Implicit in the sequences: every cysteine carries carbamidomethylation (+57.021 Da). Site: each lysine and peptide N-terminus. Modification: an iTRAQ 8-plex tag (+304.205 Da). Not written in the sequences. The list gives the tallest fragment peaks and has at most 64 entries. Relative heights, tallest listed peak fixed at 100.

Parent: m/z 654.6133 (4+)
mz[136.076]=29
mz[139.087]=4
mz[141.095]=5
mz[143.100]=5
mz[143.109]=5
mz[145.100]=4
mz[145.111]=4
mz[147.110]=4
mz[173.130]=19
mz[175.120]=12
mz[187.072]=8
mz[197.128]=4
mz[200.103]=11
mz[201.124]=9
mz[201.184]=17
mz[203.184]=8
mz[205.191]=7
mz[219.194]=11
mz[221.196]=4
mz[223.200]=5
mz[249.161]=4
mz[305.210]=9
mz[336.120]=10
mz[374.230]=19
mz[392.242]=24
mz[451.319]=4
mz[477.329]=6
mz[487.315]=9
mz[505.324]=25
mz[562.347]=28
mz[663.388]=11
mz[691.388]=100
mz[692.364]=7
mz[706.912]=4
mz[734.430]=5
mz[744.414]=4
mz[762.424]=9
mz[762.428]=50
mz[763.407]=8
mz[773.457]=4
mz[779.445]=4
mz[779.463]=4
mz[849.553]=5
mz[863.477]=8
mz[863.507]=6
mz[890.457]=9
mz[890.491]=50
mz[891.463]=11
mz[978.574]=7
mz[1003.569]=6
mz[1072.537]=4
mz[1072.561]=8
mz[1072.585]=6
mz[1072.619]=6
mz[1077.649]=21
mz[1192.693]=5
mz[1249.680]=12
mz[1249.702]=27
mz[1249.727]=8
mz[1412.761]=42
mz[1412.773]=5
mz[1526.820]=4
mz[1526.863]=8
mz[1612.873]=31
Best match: SLGEAQLSLYGDVEELKR - near certain
Modifications: only the fixed ones
Theoretical neutral mass: 2614.4428 Da
Precursor error: -7.1 ppm
Backbone bonds with an ion: 14 of 17
Protein match: Cytoskeleton associated protein 4 (CKAP4, A0ABI7ZVG0)
Precursor neutral mass: 2614.424 Da
Fragment ions:
m/z 136.076: imm Y
m/z 173.130: internal LS-CO
m/z 175.120: y1
m/z 187.072: internal GE
m/z 200.103: internal AQ
m/z 201.124: internal LS
m/z 305.210: intact tag
m/z 336.120: internal YGD
m/z 392.242: b1
m/z 477.329: a2
m/z 487.315: b2-H2O
m/z 505.324: b2
m/z 562.347: b3
m/z 691.388: b4
m/z 734.430: a5
m/z 744.414: b5-H2O
m/z 762.428: b5
m/z 849.553: y4
m/z 863.477: y12++
m/z 890.491: b6
m/z 978.574: y5
m/z 1003.569: b7
m/z 1072.585: b8-H2O
m/z 1077.649: y6
m/z 1192.693: y7
m/z 1249.702: y8
m/z 1412.773: y9
m/z 1612.873: y11

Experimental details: Sample species: Felis catus. The digest was prepared with trypsin. MS instrument: TripleTOF 5600.